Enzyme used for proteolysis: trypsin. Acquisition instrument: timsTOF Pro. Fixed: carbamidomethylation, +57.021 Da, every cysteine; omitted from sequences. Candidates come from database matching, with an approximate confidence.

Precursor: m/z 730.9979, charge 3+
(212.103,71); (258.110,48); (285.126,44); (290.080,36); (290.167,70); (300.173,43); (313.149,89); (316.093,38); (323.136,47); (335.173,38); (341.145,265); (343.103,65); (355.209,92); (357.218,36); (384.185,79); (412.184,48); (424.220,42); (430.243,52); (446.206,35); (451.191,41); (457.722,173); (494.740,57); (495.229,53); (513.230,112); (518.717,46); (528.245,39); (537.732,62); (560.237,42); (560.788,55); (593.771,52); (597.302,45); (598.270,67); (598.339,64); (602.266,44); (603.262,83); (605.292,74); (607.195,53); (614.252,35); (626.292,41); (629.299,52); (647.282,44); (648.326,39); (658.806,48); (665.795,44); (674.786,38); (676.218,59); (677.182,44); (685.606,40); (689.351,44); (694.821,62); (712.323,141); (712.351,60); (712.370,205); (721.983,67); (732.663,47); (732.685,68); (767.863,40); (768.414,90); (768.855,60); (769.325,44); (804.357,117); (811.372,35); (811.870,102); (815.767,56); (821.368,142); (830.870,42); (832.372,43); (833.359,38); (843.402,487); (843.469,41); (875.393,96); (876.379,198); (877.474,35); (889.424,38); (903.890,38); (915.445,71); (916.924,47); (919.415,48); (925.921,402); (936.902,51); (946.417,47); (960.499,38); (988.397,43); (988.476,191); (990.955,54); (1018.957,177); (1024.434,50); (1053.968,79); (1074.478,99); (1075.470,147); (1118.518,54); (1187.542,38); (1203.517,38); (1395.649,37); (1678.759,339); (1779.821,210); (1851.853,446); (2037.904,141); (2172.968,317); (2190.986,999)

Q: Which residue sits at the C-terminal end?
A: Lysine, symbol K.

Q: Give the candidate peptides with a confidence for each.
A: GPGEATGSFALECAMDELAHK
Est. probability: 99%

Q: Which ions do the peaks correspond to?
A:
355.209: y3
712.370: y6
843.402: y7
457.722: y8^2
1074.478: y9
537.732: y9^2
1203.517: y10
602.266: y10^2
658.806: y11^2
767.863: y13^2
811.372: y14^2
1678.759: y15
1779.821: y16
925.921: y17^2
1018.957: y19^2
212.103: b3
341.145: b4
412.184: b5
513.230: b6
804.357: b9
875.393: b10
988.476: b11
290.167: y5-18^2
830.870: y15-18^2
916.924: y17-18^2
323.136: b4-18
495.229: b6-18
313.149: a4
2190.986: p
258.110: internal GEA

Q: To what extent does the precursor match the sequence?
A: Error in ppm: -0.1 (calculated m/z 730.9980).

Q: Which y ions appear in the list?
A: y3, y6, y7, y8, y9, y10, y11, y13, y14, y15, y16, y17 and y19.

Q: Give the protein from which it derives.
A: Xanthine dehydrogenase, molybdenum binding subunit apoprotein (Fjoh_4200, A5FC64), residues 343 to 363.